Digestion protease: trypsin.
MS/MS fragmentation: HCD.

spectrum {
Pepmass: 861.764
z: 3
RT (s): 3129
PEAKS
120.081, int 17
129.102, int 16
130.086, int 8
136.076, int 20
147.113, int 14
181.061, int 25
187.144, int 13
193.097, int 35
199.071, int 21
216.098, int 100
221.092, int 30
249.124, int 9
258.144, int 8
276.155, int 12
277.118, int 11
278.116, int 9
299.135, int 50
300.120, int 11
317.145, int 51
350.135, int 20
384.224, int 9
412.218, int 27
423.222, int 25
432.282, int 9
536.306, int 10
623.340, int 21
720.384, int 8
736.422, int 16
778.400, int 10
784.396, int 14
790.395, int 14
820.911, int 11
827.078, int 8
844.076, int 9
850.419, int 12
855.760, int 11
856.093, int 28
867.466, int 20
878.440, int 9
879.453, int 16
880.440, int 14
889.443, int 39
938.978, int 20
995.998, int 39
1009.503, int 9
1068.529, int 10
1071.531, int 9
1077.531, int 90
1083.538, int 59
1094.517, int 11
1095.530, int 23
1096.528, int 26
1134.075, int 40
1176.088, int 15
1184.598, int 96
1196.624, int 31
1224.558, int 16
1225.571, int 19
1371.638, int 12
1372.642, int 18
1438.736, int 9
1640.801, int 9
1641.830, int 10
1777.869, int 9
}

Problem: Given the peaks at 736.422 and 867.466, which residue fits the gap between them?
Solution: Observed difference: 131.044. Matching residue: methionine (M). Residue mass: 131.040.

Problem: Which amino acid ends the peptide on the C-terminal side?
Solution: Lysine, written K.

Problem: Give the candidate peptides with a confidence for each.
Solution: SQTIYNVHSDNKLSEMLSLFEK
ID confidence: 99%

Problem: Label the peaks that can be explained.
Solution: 120.08 is immonium F | 129.10 is y1-H2O | 130.09 is y1-NH3 | 136.08 is immonium Y | 147.11 is y1 | 199.07 is b2-NH3 | 216.10 is b2 | 249.12 is internal FE-CO | 258.14 is y2-H2O | 276.16 is y2 | 277.12 is internal FE | 278.12 is internal YN | 299.14 is b3-H2O | 300.12 is b3-NH3 | 317.15 is b3 | 412.22 is b4-H2O | 423.22 is y3 | 536.31 is y4 | 623.34 is y5 | 736.42 is y6 | 820.91 is y14++ | 855.76 is precursor-H2O+++ | 856.09 is precursor-NH3+++ | 867.47 is y7 | 880.44 is y15-H2O++ | 889.44 is y15++ | 938.98 is y16++ | 996.00 is y17++ | 1068.53 is y18-H2O++ | 1077.53 is y18++ | 1083.54 is y9 | 1134.08 is y19++ | 1176.09 is y20-NH3++ | 1184.60 is y20++ | 1196.62 is y10 | 1777.87 is y15

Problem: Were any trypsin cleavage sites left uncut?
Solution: Yes; the enzyme missed 1, after K12.

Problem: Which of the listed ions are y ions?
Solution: y1, y2, y3, y4, y5, y6, y7, y9, y10, y14, y15, y16, y17, y18, y19 and y20.